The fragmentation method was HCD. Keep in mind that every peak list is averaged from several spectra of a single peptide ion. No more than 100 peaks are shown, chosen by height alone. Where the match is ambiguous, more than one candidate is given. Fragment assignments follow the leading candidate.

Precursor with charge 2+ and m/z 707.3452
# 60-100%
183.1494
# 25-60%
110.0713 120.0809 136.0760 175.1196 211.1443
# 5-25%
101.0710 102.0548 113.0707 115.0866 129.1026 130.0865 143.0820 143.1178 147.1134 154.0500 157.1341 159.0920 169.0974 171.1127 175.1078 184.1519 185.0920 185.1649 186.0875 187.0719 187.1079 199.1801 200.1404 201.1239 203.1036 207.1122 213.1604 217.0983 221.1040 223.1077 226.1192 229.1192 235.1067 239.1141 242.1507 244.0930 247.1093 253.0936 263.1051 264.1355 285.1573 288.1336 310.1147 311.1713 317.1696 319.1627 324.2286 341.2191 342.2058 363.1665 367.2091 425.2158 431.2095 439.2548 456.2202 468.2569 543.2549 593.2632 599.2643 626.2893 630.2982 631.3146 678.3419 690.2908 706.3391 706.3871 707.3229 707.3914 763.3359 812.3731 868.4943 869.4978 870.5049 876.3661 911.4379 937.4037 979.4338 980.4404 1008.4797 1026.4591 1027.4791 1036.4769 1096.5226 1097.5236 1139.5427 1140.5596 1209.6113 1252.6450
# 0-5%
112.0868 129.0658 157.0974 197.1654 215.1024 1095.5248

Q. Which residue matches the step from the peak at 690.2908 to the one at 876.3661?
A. The spacing comes out at 186.0753. That corresponds to tryptophan (W), residue mass 186.0793.

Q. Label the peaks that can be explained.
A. 110.0713: imm H; 129.1026: y1-H2O; 130.0865: y1-NH3; 147.1134: y1; 159.0920: imm W; 183.1494: a2; 184.1519: a2 iso1; 211.1443: b2; 310.1147: internal HGD; 319.1627: y3; 324.2286: b3; 342.2058: internal LLD; 439.2548: b4; 456.2202: y4; 543.2549: y5; 593.2632: y10-H2O++; 626.2893: y6-CH4SO; 690.2908: y6; 812.3731: y7-CH4SO; 876.3661: y7; 911.4379: y8-CH4SO; 1026.4591: y9-CH4SO; 1027.4791: y9-CH4SO iso1; 1095.5248: b9; 1139.5427: y10-CH4SO; 1140.5596: y10-CH4SO iso1; 1252.6450: y11-CH4SO

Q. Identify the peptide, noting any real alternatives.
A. PLLDVWM[Oxidation]SHGDK
Probability correct: 99%
Other possibilities: n/a

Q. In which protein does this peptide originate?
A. GMP synthase [glutamine-hydrolyzing] (guaA, P04079), residues 135 to 146.